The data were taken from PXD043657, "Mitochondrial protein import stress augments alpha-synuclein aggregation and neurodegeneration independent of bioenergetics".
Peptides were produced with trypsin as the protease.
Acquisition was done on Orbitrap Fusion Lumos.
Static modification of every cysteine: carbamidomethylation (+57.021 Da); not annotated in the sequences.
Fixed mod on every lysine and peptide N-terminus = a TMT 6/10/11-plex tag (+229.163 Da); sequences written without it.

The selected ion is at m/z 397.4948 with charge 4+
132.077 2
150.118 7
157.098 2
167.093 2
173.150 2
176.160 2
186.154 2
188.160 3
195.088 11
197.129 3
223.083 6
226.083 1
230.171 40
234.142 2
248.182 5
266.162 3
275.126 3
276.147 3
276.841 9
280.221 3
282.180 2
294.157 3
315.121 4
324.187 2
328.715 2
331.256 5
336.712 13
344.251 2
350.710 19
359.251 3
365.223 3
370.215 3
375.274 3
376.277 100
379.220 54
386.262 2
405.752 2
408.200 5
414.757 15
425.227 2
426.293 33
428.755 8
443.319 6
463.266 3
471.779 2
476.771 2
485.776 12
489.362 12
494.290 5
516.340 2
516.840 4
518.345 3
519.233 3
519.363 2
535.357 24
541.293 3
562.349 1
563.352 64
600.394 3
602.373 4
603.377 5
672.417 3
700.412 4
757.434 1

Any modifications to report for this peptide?
No modification to report.

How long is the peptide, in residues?
Residues: 10.

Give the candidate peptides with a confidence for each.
{"PVHHGVNQLK": "99%"}

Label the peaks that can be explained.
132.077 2 unknown
150.118 7 unknown
157.098 2 GV internal
167.093 2 HG-CO internal
173.150 2 unknown
176.160 2 unknown
186.154 2 unknown
188.160 3 unknown
195.088 11 HG internal
197.129 3 unknown
223.083 6 unknown
226.083 1 unknown
230.171 40 whole tag
234.142 2 b4+++
248.182 5 unknown
266.162 3 unknown
275.126 3 HH internal
276.147 3 unknown
276.841 9 unknown
280.221 3 unknown
282.180 2 b3++
294.157 3 HGV internal
315.121 4 unknown
324.187 2 b7+++
328.715 2 unknown
331.256 5 unknown
336.712 13 unknown
344.251 2 unknown
350.710 19 b4++
359.251 3 y1-NH3
365.223 3 unknown
370.215 3 b5-H2O++
375.274 3 unknown
376.277 100 y1
379.220 54 b5++
386.262 2 unknown
405.752 2 unknown
408.200 5 HGVN internal
414.757 15 unknown
425.227 2 unknown
426.293 33 b2
428.755 8 b6++
443.319 6 unknown
463.266 3 unknown
471.779 2 unknown
476.771 2 b7-H2O++
485.776 12 b7++
489.362 12 y2
494.290 5 unknown
516.340 2 unknown
516.840 4 unknown
518.345 3 unknown
519.233 3 unknown
519.363 2 unknown
535.357 24 a3
541.293 3 b8-NH3++
562.349 1 unknown
563.352 64 b3
600.394 3 y3-NH3
602.373 4 unknown
603.377 5 unknown
672.417 3 a4
700.412 4 b4
757.434 1 b5

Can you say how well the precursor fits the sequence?
Expected m/z 397.4937; deviation +2.7 ppm.

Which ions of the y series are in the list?
y1 and y2.